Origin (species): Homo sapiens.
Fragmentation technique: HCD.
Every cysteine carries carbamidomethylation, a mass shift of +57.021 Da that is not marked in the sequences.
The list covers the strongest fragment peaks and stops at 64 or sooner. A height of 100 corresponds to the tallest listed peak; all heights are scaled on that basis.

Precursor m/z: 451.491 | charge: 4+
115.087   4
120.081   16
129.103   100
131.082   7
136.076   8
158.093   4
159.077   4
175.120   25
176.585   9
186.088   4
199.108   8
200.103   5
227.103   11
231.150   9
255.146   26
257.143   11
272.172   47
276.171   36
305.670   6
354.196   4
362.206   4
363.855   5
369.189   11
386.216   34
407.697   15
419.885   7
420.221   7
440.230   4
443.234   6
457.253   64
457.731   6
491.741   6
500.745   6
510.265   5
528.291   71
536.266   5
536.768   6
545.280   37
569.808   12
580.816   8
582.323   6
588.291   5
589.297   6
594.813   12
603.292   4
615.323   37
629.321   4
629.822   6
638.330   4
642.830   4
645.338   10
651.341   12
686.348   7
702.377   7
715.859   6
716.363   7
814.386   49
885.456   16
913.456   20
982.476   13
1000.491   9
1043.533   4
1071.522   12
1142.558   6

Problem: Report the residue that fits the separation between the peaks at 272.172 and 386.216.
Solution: They sit 114.044 apart, and that matches asparagine (N) (residue mass 114.043).

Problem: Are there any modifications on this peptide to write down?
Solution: No, none to report.

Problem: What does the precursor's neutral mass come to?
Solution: Taking the proton mass 1.00728 off the m/z and then multiplying by 4 gives 1801.935 Da.

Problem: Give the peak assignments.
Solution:
175.12  y1 +R
272.17  y2 +P
386.22  y3 +N
457.25  y4 +A
528.29  y5 +A
615.32  y6 +S
569.81  y11^2
651.34  y12^2 +Y
715.86  y13^2 +E
276.17  b2 +FK
545.28  b9^2
363.86  b9^3
594.81  b10^2 +V
638.33  b11^2 +S
158.09  y1-NH3
255.15  y2-NH3
369.19  y3-NH3
440.23  y4-NH3
642.83  y12-NH3^2
536.77  b9-NH3^2
629.32  b11-H2O^2
629.82  b11-NH3^2
131.08  int(SA-CO)
159.08  int(SA)
186.09  int(AN)
199.11  int(PE-CO)
227.10  int(PE)
603.29  int(PEYGR)
120.08  imm(F)
136.08  imm(Y)
716.36  y13^2 iso1

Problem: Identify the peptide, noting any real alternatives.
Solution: {"FKPEYGRPNVSAANPR": "99%"}